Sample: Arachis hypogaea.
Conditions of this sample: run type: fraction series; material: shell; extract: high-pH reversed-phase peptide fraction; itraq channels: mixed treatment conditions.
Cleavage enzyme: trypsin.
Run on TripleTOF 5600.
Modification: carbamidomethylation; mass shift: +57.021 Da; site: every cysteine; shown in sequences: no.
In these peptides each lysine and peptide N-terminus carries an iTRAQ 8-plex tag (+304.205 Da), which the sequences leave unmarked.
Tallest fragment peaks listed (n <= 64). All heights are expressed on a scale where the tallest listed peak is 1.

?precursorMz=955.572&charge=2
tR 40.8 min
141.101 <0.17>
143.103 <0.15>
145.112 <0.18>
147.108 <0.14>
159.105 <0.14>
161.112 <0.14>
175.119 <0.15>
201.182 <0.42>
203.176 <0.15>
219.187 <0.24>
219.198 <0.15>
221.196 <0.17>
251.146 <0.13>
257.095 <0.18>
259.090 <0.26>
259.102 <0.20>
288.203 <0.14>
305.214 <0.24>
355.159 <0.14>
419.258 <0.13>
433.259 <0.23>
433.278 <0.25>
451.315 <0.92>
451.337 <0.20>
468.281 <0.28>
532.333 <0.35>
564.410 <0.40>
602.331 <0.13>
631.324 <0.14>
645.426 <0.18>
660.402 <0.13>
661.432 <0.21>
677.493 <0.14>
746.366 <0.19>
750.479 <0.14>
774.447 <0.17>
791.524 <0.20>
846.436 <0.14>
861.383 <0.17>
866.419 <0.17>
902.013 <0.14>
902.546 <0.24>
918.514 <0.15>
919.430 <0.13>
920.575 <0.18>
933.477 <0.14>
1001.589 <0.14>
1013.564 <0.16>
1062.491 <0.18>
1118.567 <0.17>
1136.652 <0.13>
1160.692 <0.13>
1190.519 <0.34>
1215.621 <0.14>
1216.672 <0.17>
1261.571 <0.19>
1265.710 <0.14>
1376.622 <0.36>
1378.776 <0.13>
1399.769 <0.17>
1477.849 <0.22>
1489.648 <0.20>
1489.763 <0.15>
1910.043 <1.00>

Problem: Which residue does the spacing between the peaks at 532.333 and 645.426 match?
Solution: The interval measures 113.093 and matches leucine or isoleucine (L/I), residue mass 113.084.

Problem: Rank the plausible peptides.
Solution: QVLEGSLEWLK [0.99]

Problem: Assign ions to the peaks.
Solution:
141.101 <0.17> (?)
143.103 <0.15> (?)
145.112 <0.18> (?)
147.108 <0.14> (?)
159.105 <0.14> (?)
161.112 <0.14> (?)
175.119 <0.15> (?)
201.182 <0.42> (?)
203.176 <0.15> (?)
219.187 <0.24> (?)
219.198 <0.15> (?)
221.196 <0.17> (?)
251.146 <0.13> (?)
257.095 <0.18> (?)
259.090 <0.26> (?)
259.102 <0.20> (?)
288.203 <0.14> (?)
305.214 <0.24> (?)
355.159 <0.14> (?)
419.258 <0.13> (?)
433.259 <0.23> (?)
433.278 <0.25> (b(1))
451.315 <0.92> (y(1))
451.337 <0.20> (?)
468.281 <0.28> (?)
532.333 <0.35> (b(2))
564.410 <0.40> (y(2))
602.331 <0.13> (?)
631.324 <0.14> (?)
645.426 <0.18> (b(3))
660.402 <0.13> (?)
661.432 <0.21> (?)
677.493 <0.14> (?)
746.366 <0.19> (?)
750.479 <0.14> (y(3))
774.447 <0.17> (?)
791.524 <0.20> (?)
846.436 <0.14> (?)
861.383 <0.17> (?)
866.419 <0.17> (?)
902.013 <0.14> (?)
902.546 <0.24> (?)
918.514 <0.15> (b(6))
919.430 <0.13> (?)
920.575 <0.18> (?)
933.477 <0.14> (?)
1001.589 <0.14> (?)
1013.564 <0.16> (?)
1062.491 <0.18> (?)
1118.567 <0.17> (?)
1136.652 <0.13> (y(7))
1160.692 <0.13> (?)
1190.519 <0.34> (?)
1215.621 <0.14> (?)
1216.672 <0.17> (?)
1261.571 <0.19> (?)
1265.710 <0.14> (y(8))
1376.622 <0.36> (?)
1378.776 <0.13> (y(9))
1399.769 <0.17> (?)
1477.849 <0.22> (y(10))
1489.648 <0.20> (?)
1489.763 <0.15> (?)
1910.043 <1.00> (?)
Probably mixed in: YYDDSNQADIDEDVENLIK/3 at m/z 956.48, with b(3) 746.366, y(4) 791.524, b(4) 861.383, b(7) 1190.519